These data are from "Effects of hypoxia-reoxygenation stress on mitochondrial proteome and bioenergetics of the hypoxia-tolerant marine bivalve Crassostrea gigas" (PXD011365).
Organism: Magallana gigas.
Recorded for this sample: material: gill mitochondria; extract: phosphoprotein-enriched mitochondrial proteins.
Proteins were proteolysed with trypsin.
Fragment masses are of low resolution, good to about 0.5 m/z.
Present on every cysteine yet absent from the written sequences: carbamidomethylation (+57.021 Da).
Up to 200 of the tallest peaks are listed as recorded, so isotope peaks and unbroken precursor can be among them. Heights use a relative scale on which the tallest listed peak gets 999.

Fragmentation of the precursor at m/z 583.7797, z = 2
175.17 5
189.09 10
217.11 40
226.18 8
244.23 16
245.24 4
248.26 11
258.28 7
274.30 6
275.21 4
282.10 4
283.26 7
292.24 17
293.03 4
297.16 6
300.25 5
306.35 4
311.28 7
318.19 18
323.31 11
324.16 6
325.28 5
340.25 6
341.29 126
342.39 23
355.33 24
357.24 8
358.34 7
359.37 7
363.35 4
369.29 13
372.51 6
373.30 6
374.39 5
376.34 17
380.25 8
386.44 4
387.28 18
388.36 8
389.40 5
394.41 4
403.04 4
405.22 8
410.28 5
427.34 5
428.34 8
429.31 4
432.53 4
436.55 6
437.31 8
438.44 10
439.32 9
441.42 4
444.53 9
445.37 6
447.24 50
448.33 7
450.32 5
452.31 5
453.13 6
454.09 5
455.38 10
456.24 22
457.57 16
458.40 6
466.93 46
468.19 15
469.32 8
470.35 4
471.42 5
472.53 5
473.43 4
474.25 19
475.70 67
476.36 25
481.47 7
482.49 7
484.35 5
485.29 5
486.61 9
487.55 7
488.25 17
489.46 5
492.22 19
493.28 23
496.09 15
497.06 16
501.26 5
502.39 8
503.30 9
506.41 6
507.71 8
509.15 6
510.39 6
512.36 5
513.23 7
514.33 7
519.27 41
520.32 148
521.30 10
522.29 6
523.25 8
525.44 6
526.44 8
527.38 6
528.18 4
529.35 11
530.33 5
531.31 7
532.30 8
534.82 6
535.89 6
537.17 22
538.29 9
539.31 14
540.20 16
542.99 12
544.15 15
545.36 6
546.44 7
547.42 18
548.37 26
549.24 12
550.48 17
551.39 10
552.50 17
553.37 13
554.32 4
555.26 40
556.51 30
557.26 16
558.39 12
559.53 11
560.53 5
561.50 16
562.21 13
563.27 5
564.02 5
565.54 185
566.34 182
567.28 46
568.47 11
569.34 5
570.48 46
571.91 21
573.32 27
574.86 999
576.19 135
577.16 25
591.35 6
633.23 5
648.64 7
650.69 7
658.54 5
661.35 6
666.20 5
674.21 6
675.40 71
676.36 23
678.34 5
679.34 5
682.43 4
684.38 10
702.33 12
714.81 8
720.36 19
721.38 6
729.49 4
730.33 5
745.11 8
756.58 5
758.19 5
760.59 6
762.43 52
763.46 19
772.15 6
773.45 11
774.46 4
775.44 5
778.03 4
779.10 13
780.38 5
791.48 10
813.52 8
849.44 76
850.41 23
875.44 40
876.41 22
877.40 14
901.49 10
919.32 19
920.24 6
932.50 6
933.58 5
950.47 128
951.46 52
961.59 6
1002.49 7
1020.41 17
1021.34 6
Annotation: y4 at 447.24, y5 +E at 576.19, y6 +V at 675.40, y7 +S at 762.43, y8 +S at 849.44, y9 +T at 950.47, y9^2 at 475.70, b2 +SE at 217.11, b6-H2O at 573.32, prec-H2O^2 at 574.86, y4 M+1 at 448.33, y5 M+1 at 577.16, y6 M+1 at 676.36, y7 M+1 at 763.46, y8 M+1 at 850.41, y9 M+1 at 951.46
ID: SETSSVEAQTK (confidence 0.99)
PTMs: none | Elemental formula: C46H79N13O22 | Theoretical neutral mass: 1165.5463 Da | Mass error: -1.2 ppm | Matched intensity: 42% | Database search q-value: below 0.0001 | Precursor neutral mass: 1165.545 Da | Order not fixed by the main ion series: S1-E2, A8-K11